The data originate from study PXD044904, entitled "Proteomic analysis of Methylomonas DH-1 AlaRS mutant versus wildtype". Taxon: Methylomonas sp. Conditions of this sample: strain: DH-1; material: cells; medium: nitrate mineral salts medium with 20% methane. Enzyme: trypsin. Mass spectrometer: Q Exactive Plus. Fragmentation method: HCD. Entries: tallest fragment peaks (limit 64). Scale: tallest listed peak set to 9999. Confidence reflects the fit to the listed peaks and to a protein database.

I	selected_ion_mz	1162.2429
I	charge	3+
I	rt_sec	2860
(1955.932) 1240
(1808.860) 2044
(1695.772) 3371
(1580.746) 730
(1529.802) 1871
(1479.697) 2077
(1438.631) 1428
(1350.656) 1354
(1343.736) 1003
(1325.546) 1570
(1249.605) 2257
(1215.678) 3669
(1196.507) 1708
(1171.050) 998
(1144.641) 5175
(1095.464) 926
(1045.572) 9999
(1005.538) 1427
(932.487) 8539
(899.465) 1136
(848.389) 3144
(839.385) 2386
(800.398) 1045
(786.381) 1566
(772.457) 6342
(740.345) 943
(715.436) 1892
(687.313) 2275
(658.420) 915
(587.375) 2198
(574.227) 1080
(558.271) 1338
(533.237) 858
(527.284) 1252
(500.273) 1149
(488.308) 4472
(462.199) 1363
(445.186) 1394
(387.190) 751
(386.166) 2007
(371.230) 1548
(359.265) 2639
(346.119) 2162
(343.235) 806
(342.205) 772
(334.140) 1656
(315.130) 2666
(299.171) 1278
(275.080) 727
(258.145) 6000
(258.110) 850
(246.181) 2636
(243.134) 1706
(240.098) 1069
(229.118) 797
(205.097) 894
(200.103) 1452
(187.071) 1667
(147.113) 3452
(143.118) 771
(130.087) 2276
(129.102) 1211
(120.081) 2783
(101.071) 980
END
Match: SGIIETTFRDETETDLFGEQAVLC[Carbamidomethyl]GGAVELVK
Match probability: 0.99
Elemental formula: C151H242N38O54S; Error: -0.3 ppm; Matched intensity: 86%; Backbone bonds with an ion: 24 of 31; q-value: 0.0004; Observed mass: 3483.707 Da; Residues whose order the peaks leave open: S1-I3, T6-R9, D10-E11, G18-E19
Annotated peaks:
101.071	imm Q
120.081	imm F
129.102	y1-H2O+
130.087	y1-NH3+
147.113	y1+
187.071	internal GE
200.103	internal QA
205.097	internal FG
229.118	internal DL
240.098	internal EQ-H2O
243.134	internal IE
246.181	y2+
258.110	internal EQ
258.145	b3+
275.080	internal C[Carbamidomethyl]GG
299.171	internal QAV
315.130	internal GEQ
334.140	internal FGE
342.205	internal VEL
343.235	a4+
346.119	internal C[Carbamidomethyl]GGA
359.265	y3+
371.230	b4+
386.166	internal GEQA
462.199	internal FGEQ
488.308	y4+
500.273	b5+
587.375	y5+
658.420	y6+
715.436	y7+
740.345	b13++
772.457	y8+
839.385	b15-H2O++
848.389	b15++
932.487	y9+
1005.538	b9+
1045.572	y10+
1144.641	y11+
1171.050	b21++
1215.678	y12+
1249.605	b11+
1343.736	y13+
1350.656	b12+
1479.697	b13+
1529.802	y15+
1580.746	b14+
1695.772	b15+
1808.860	b16+
1955.932	b17+